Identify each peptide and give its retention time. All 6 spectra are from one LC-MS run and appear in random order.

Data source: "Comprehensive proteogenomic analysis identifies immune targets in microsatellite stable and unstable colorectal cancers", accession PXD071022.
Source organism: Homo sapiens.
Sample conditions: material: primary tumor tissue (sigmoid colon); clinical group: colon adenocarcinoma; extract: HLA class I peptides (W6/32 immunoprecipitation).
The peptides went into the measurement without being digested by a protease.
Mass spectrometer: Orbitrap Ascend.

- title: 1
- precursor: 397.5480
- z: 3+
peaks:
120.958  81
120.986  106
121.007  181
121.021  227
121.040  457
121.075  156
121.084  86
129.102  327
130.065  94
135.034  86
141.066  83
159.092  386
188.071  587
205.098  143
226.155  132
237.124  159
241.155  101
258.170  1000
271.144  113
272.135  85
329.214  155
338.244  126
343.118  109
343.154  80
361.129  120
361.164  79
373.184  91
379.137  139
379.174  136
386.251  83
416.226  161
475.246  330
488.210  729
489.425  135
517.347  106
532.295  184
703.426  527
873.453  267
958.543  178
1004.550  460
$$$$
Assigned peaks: 159.092 Imm-W, 205.098 y1, 373.184 b3, 386.251 int. TRK, 488.210 b4, 703.426 y5, 873.453 b7
Leading candidate: SERDTRKLW (0.99)
Retention time: 39.6 min

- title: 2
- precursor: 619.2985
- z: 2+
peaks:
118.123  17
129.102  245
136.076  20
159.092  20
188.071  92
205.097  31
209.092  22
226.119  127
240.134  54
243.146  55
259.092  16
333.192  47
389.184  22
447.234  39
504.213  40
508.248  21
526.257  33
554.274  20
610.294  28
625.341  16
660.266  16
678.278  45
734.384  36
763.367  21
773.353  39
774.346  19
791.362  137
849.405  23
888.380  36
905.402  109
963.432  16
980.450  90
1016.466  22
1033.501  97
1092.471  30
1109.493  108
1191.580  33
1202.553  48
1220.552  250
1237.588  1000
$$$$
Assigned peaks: 159.092 Imm-W, 205.097 y1, 240.134 b2-H2O, 333.192 y2, 389.184 b3, 447.234 y3, 504.213 b4, 508.248 b9-H2O^2+, 610.294 prec-H2O^2+, 660.266 b6-H2O, 678.278 b6, 734.384 y6, 763.367 a7, 773.353 b7-H2O, 791.362 b7, 849.405 y7, 888.380 b8-NH3, 905.402 b8, 963.432 y8-NH3, 980.450 y8, 1016.466 b9-NH3, 1033.501 b9, 1092.471 y9-NH3, 1109.493 y9, 1237.588 prec
Leading candidate: KEMDSSINKW (0.99)
Retention time: 49.3 min

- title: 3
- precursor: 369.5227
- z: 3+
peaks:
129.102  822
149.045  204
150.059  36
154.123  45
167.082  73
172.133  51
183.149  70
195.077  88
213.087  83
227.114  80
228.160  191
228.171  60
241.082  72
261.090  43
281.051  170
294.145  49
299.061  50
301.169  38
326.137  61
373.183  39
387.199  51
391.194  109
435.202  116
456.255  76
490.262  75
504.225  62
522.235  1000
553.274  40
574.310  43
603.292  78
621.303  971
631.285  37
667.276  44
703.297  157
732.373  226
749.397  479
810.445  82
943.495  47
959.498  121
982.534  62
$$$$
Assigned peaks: 150.059 y1, 228.171 int. VK, 241.082 b2-H2O, 261.090 y2-H2O, 373.183 int. SRE, 435.202 y3, 504.225 y4-H2O, 522.235 y4, 603.292 y5-H2O, 621.303 y5, 732.373 y6-NH3, 749.397 y6, 810.445 b7-H2O, 959.498 y8-H2O
Leading candidate: EEVKVSREM (0.99)
Retention time: 30.4 min

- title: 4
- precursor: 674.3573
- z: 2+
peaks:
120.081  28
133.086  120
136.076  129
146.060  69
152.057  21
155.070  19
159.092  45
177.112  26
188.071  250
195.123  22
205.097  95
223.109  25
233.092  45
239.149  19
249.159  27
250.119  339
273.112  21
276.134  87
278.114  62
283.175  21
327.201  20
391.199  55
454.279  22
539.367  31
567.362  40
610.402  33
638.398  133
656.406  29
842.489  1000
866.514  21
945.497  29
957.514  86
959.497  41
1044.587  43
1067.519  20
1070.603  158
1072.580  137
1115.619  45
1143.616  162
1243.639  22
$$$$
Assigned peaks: 136.076 Imm-Y, 159.092 Imm-W, 205.097 y1, 250.119 a2, 276.134 y2, 278.114 b2, 391.199 b3, 454.279 int. PRIS, 567.362 int. PRISI, 638.398 int. PRISIA, 842.489 y7, 957.514 y8, 959.497 b8, 1044.587 a9, 1070.603 y9, 1072.580 b9, 1115.619 a10, 1143.616 b10
Leading candidate: NYLDPRISIAW (0.98)
Retention time: 109.1 min

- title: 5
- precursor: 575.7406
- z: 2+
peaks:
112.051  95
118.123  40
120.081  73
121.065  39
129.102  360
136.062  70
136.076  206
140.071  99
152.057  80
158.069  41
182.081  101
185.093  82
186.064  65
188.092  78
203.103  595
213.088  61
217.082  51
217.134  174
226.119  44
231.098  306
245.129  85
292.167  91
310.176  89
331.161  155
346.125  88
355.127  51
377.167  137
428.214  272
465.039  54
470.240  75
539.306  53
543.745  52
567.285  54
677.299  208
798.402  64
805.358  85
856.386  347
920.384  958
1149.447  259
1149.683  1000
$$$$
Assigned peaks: 136.076 Imm-Y, 182.081 y1, 203.103 a2, 213.088 b2-H2O, 231.098 b2, 292.167 y2-H2O, 310.176 y2, 346.125 b3, 543.745 prec-CH4SO^2+, 677.299 y5, 805.358 y6, 856.386 y7-CH4SO, 920.384 y7
Leading candidate: TEDQGM(ox)YKY (0.99)
Retention time: 32.0 min

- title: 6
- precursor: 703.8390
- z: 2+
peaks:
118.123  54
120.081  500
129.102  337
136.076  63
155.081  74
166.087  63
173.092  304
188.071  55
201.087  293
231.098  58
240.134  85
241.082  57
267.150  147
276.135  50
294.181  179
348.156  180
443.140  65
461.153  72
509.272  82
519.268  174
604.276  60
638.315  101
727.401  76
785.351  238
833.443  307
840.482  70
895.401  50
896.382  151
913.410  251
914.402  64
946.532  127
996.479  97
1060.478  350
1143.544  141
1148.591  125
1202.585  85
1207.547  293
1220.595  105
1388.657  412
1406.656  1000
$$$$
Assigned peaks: 231.098 a2, 241.082 b2-H2O, 443.140 b4-H2O, 461.153 b4, 519.268 y4, 833.443 y6, 946.532 y7, 1148.591 y9, 1202.585 b10
Leading candidate: EESDIKWASRW (0.99)
Looks chimeric with: AEFFQM(ox)ESQKF, 2+, precursor 704.32. Ions: 166.087 y1, 201.087 b2, 294.181 y2, 348.156 b3, 509.272 y4, 638.315 y5, 785.351 y6, 913.410 y7, 1060.478 y8, 1207.547 y9
Retention time: 76.8 min